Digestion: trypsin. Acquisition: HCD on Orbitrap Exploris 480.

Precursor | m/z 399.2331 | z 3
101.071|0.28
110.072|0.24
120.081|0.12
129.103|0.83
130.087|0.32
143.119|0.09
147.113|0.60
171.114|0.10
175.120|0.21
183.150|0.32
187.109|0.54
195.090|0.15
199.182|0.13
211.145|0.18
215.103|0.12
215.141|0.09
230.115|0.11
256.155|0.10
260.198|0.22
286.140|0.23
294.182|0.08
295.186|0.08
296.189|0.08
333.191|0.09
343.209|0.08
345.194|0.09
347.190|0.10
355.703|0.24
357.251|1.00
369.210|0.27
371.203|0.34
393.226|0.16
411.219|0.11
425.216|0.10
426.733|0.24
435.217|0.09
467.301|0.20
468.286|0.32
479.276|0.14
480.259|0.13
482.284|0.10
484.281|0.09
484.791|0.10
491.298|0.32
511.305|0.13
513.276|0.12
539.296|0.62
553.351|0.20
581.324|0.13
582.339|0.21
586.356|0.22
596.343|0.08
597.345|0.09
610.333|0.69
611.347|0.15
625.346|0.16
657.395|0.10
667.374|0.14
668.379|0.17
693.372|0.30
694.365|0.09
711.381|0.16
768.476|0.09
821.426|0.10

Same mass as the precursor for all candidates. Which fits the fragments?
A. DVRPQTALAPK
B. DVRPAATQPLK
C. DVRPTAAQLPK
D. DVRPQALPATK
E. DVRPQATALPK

Choice B, DVRPAATQPLK. The number of matched b and y ions is 4 for A, 11 for B, 6 for C, 4 for D and 5 for E.

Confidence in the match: 0.99
Assignments: 101.071 [Imm-Q]; 129.103 [y1-H2O]; 130.087 [y1-NH3]; 147.113 [y1]; 183.150 [PL-CO internal]; 187.109 [a2]; 211.145 [PL internal]; 215.103 [b2]; 230.115 [TQ internal]; 260.198 [y2]; 343.209 [a3]; 347.190 [b7-H2O 2+]; 357.251 [y3]; 371.203 [b3]; 393.226 [p-H2O 3+]; 411.219 [b8-H2O 2+]; 467.301 [y4-H2O]; 468.286 [y4-NH3]; 491.298 [y9 2+]; 511.305 [a5]; 539.296 [b5]; 582.339 [a6]; 586.356 [y5]; 610.333 [b6]; 657.395 [y6]; 693.372 [b7-H2O]; 711.381 [b7]; 821.426 [b8-H2O]